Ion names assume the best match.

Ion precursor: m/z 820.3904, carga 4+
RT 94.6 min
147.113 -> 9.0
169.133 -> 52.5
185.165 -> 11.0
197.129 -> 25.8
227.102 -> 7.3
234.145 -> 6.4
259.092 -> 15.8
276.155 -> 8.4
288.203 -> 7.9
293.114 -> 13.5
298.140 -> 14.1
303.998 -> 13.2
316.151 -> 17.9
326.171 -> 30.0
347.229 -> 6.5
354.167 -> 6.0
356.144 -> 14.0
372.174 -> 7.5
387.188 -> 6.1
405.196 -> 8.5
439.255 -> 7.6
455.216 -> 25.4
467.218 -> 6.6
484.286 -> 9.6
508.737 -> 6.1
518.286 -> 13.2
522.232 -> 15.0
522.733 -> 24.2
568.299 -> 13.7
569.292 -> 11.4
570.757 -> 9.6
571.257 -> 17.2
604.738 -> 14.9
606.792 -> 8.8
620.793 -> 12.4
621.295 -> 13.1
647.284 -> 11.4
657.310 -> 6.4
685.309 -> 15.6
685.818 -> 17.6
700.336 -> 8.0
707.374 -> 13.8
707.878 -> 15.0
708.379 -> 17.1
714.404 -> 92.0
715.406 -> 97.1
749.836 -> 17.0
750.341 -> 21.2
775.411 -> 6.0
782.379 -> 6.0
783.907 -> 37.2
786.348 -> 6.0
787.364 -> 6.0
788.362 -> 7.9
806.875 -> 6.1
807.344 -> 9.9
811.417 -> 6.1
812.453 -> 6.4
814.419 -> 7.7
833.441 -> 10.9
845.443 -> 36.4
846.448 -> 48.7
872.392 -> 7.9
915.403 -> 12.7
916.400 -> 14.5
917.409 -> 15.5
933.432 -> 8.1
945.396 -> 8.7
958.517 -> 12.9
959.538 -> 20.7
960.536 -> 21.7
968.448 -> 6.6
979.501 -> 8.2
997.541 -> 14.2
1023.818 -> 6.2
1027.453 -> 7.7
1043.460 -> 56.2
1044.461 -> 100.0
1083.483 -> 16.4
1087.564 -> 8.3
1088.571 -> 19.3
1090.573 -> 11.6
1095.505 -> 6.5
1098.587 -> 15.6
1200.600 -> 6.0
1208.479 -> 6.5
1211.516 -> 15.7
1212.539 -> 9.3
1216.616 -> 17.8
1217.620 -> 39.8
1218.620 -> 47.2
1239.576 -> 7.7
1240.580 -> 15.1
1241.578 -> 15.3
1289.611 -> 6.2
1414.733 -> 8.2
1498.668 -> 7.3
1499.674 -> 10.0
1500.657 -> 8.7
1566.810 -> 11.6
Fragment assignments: 147.113 = y1 +K; 234.145 = y2 +S; 347.229 = y3 +L; 484.286 = y4 +H; 812.453 = y7 +TNI; 997.541 = y9 +GQ; 1098.587 = y10 +T; 1566.810 = y14; 783.907 = y14 2+; 833.441 = y15 2+ +V; 979.501 = y17 2+ +YE; 1208.479 = b11; 604.738 = b11 2+; 807.344 = b14 2+ +IYE
Suggested sequence: M[+15.9949]GEDM[+15.9949]HTIGFGIYEVPEELTGQTNIHLSK
Conf.: highly likely
Modified residues: oxidation on M1 and oxidation on M5
Share of listed intensity explained: 10%
Cleavages seen: 11 of 28
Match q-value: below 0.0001
From protein: Calpain-2 catalytic subunit (CAPN2, Q27971)
Taxon: Bos taurus
Precursor neutral mass: 3277.532 Da
Stretches of unproven order: M1-G11, Y13-E14, P16-L19, G21-Q22, T23-I25
Likely also present: VWAHYEEQPVEELMPVLEEK (3+, m/z 819.07): 276.155 = y2; 405.196 = y3; 657.310 = b5; 714.404 = y6; 845.443 = y7; 915.403 = b7; 1043.460 = b8; 1087.564 = y9; 1216.616 = y10; 1239.576 = b10

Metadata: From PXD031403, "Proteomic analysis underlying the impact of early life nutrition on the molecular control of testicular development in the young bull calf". Organism(s): Bos taurus. Sample conditions: material: testes parenchyma. Proteins were proteolysed with trypsin. Note that the data were acquired on Q Exactive with HCD fragmentation.